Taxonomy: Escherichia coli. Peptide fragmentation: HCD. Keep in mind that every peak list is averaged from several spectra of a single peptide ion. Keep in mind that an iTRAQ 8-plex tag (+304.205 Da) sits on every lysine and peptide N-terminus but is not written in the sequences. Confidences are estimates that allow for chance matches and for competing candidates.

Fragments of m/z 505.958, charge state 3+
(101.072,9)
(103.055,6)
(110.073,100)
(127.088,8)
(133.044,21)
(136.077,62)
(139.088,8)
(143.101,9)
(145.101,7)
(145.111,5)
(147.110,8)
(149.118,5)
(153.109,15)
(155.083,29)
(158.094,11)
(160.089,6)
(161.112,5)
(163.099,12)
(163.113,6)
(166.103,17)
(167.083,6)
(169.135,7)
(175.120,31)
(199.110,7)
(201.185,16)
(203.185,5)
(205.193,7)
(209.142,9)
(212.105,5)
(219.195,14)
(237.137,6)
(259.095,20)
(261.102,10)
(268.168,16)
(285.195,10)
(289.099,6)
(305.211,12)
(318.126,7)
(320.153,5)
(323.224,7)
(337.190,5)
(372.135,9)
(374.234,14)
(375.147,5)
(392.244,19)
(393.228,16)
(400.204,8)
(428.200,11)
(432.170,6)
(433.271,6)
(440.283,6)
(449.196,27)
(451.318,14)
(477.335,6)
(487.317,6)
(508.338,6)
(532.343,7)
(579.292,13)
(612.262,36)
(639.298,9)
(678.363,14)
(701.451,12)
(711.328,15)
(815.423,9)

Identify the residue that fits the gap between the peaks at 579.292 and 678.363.
The gap is 99.071, which matches valine (V), residue mass 99.068.

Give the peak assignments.
175.12	y1 +R
393.23	y3 +AF
579.29	y5 +AD
678.36	y6 +V
815.42	y7 +H
392.24	b1 +S
701.45	b4 +LPV
158.09	y1-NH3
487.32	b2-H2O
477.34	a2
110.07	imm H
305.21	whole tag

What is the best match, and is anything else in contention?
SLPVHVADAFR
Probability: 0.99

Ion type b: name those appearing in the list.
b1 and b4.

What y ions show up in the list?
y1, y3, y5, y6 and y7.

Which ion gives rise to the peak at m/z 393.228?
Peak m/z 393.228 -> y3: the last 3 residues (AFR), charge 1+.

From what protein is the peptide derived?
Aminopeptidase N (pepN, P04825), residues 590 to 600.